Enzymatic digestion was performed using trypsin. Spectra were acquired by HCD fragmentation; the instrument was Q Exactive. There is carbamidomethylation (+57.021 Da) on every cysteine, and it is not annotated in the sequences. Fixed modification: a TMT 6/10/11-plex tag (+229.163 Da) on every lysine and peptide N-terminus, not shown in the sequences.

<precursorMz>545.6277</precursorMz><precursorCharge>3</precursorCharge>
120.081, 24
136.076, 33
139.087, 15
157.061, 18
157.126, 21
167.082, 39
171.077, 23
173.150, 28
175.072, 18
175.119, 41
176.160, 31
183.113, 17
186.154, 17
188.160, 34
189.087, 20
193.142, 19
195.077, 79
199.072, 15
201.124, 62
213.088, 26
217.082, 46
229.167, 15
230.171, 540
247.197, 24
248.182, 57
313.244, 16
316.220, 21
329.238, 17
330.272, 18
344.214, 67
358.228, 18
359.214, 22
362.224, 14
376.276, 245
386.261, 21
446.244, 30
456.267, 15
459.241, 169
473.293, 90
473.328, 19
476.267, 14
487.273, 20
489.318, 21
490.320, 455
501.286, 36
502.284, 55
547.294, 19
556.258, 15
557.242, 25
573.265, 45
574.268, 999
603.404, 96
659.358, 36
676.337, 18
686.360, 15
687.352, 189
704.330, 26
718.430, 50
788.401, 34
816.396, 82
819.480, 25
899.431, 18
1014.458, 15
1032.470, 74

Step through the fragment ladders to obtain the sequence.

A precursor at m/z 545.6277 with charge 3+ means a neutral mass of 1633.861 Da.

y ions read from the C-terminal end; the starting point is water plus a proton (19.018):
y1 376.276: +357.258 = K(+229.16)
y2 490.320: +114.044 = N
y3 603.404: +113.084 = L/I
y4 718.430: +115.026 = D
y5 819.480: +101.050 = T
Delta (MH+ - last y): 815.39 = residues left unassigned

For the b series, read from the N-terminus and start from a proton (1.007):
b1 344.214: +343.207 = N with the terminal +229.16
b2 459.241: +115.027 = D
b3 574.268: +115.027 = D
b4 687.352: +113.084 = L/I
b5 816.396: +129.044 = E
b7 1032.470: +216.074 = a gap, perhaps D + T, or E + S
What is left from the last b ion to MH+ less water: 584.39 = residues left unassigned

This spectrum was matched to NDDIETDINK, which has a computed mass of 1633.856 Da. Caveat: nothing in these steps tells L from I.

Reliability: confident, 99%
Fragment matches: 376.276 y1 | 490.320 y2 | 603.404 y3 | 718.430 y4 | 819.480 y5 | 344.214 b1 | 459.241 b2 | 574.268 b3 | 687.352 b4 | 816.396 b5 | 1032.470 b7 | 473.293 y2-NH3 | 556.258 b3-H2O | 557.242 b3-NH3 | 899.431 b6-H2O | 1014.458 b7-H2O | 316.220 a1 | 659.358 a4 | 788.401 a5 | 189.087 internal-TD-CO | 199.072 internal-TD-H2O | 217.082 internal-TD | 230.171 tag ion